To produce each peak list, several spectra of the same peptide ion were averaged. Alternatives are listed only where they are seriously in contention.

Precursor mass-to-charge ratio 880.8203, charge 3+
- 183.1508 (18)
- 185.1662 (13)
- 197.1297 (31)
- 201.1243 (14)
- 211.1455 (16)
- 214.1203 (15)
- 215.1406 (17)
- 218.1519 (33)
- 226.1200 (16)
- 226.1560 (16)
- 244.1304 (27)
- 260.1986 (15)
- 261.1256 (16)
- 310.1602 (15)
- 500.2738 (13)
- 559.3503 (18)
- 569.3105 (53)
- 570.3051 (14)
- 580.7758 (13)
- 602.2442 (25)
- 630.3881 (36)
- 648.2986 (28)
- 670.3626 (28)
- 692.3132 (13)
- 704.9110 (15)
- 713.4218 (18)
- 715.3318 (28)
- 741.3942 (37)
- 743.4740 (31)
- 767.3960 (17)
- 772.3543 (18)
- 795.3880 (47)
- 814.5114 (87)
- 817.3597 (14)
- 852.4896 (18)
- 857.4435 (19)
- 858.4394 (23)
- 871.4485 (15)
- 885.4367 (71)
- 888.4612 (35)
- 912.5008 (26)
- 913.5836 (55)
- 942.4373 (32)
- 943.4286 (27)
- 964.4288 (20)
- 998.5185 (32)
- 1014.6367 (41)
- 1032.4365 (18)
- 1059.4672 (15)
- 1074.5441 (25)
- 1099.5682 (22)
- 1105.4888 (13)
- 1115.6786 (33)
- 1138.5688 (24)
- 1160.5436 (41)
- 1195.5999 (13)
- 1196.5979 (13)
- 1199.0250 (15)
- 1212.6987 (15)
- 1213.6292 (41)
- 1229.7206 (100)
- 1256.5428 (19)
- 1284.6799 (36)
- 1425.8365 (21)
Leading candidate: TCPKACIGIITNPVNTTVAIAAEVLK
Confidence: 90%
PTMs: none
Formula: C116H202N30O35S2
Calculated mass: 2639.4390 Da
Explained intensity: 29%
Bond coverage: 10 of 25
Order not fixed by the main ion series: T1-N12, P13-V14, A22-V24, L25-K26
Interpreted peaks:
1229.7206	y12
814.5114	y8
913.5836	y9
1014.6367	y10
630.3881	y6
1115.6786	y11
743.4740	y7
1425.8365	y14
713.4218	y14^2
559.3503	y5
1212.6987	y12-NH3
260.1986	y2
704.9110	y14-NH3^2
570.3051	int. PKACIG

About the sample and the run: Source organism: Escherichia coli. These are HCD spectra.